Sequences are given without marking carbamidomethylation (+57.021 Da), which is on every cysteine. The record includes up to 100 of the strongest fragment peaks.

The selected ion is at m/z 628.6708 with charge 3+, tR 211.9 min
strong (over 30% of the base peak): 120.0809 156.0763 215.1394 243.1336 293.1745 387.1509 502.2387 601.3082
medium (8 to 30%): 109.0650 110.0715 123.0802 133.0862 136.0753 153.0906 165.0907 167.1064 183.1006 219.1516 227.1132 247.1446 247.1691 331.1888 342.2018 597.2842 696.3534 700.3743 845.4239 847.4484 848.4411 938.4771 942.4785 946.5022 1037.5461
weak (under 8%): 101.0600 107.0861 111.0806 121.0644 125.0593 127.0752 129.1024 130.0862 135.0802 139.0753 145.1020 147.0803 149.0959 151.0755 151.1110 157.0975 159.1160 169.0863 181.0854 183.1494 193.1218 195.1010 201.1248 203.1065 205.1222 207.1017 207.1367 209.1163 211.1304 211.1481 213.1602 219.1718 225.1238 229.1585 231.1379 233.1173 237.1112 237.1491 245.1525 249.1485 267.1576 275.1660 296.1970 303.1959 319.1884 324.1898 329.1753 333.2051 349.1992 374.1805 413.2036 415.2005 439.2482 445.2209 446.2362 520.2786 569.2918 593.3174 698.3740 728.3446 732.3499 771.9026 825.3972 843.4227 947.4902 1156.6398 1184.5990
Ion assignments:
  156.0763 y1+
  227.1132 y2+
  374.1805 y3+
  445.2209 y4+
  502.2387 y5+
  601.3082 y6+
  700.3743 y7+
  847.4484 y8+
  946.5022 y9+
  1156.6398 y11+
  771.9026 y15++
  243.1336 b2+
  342.2018 b3+
  439.2482 b4+
  728.3446 b7+
  825.3972 b8+
  938.4771 b9+
  1037.5461 b10+
  225.1238 b2-H2O+
  324.1898 b3-H2O+
  215.1394 a2+
  129.1024 internal-VG-CO
  157.0975 internal-VG
  213.1602 internal-LV
  247.1446 internal-VF
  387.1509 internal-PSSD
  413.2036 internal-SDPI
  597.2842 internal-PSSDPI
  110.0715 immonium H
  120.0809 immonium F
Candidate sequences:
1) ELVPSSDPIVFVVGAFAH (firm, 99%)
Explained intensity: 53%; Backbone bonds with an ion: 14 of 17; Taxon: Homo sapiens; Residues whose order the peaks leave open: E1-L2, S5-D7

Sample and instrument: The sample material stems from Homo sapiens. FFPE tissue protein extraction, Super-SILAC spike-in standard, FASP digestion, SAX fractionation into 6 fractions, LC-MS/MS on Q Exactive. The sample: material: prostate tissue (FFPE); method: Super-SILAC spike-in, Q Exactive; extract: whole cell protein extract, FASP, SAX fractionated. Fragmentation technique: HCD.